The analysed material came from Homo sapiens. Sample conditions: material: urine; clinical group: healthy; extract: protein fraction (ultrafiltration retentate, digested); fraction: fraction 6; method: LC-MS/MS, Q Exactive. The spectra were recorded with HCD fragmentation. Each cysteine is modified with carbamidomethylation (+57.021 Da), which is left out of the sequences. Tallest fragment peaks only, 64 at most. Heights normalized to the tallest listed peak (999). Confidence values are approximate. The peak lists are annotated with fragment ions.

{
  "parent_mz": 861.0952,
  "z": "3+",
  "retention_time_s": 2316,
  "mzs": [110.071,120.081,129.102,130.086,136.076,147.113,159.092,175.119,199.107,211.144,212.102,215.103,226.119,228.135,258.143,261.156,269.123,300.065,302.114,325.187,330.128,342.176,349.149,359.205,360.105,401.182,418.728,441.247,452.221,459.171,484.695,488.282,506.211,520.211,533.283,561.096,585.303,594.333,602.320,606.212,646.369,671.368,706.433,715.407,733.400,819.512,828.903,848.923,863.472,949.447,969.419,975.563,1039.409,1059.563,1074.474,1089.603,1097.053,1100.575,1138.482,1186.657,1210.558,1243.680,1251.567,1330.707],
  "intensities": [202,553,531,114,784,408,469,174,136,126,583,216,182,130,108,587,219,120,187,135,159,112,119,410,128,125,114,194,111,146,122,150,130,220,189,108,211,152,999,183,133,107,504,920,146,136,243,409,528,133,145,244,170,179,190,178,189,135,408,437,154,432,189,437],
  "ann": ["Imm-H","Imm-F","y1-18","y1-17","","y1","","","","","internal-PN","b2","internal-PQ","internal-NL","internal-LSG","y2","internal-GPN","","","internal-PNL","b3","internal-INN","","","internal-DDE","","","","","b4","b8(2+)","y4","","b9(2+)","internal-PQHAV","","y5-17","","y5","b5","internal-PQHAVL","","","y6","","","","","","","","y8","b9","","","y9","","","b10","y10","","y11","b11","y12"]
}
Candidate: VDDEM[+15.9949]PQHAVLSGPNLFINNLNK
Conf.: firm, 99%
PTMs: oxidation on M5
Precursor error: -0.2 ppm
Cleavages seen: 17 of 22
Protein's organism: Homo sapiens
Measured neutral mass: 2580.264 Da